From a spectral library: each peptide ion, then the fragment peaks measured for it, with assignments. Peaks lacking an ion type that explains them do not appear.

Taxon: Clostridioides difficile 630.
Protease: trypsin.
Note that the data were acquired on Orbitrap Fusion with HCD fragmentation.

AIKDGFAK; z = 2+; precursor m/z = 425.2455
147.113: 381 y1
157.133: 1000 a2
185.128: 128 b2
200.139: 93 y2-H2O
218.150: 286 y2
244.128: 125 int. KD
320.125: 213 int. DGF
324.671: 111 y6-NH3^2
365.218: 94 y3
422.241: 275 y4
519.256: 133 y5-H2O
537.267: 476 y5
647.353: 106 y6-H2O
665.360: 625 y6
Match confidence: near certain, 99%

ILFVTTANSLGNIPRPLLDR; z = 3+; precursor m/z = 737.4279
175.119: 343 y1
199.181: 413 a2
201.124: 23 int. VT
219.149: 202 int. FV-CO
227.176: 590 b2
233.165: 56 int. LF-CO
247.144: 87 int. FV
261.160: 79 int. LF
273.120: 22 y2-NH3
290.147: 21 y2
330.181: 38 int. FVT-H2O
348.192: 39 int. FVT
360.229: 31 int. LFV
374.244: 228 b3
433.766: 33 y7^2
575.838: 62 y10^2
613.370: 85 y5
632.382: 65 y11^2
675.897: 97 y12^2
692.414: 26 int. PRPLLD
724.412: 38 y13-NH3^2
732.919: 258 y13^2
759.928: 30 y14-NH3^2
768.438: 319 y14^2
809.954: 22 y15-H2O^2
810.452: 39 y15-NH3^2
818.962: 440 y15^2
849.496: 185 y7-NH3
860.977: 103 y16-NH3^2
866.526: 25 y7
869.485: 1000 y16^2
910.016: 28 y17-H2O^2
910.512: 47 y17-NH3^2
919.020: 402 y17^2
962.577: 32 y8-NH3
983.558: 26 y18-H2O^2
984.045: 73 y18-NH3^2
992.555: 483 y18^2
1049.099: 41 y19^2
1049.593: 60 y19^2 iso1
1076.617: 23 y9-NH3
1133.649: 85 y10-NH3
1246.738: 30 y11-NH3
Match confidence: near certain, 99%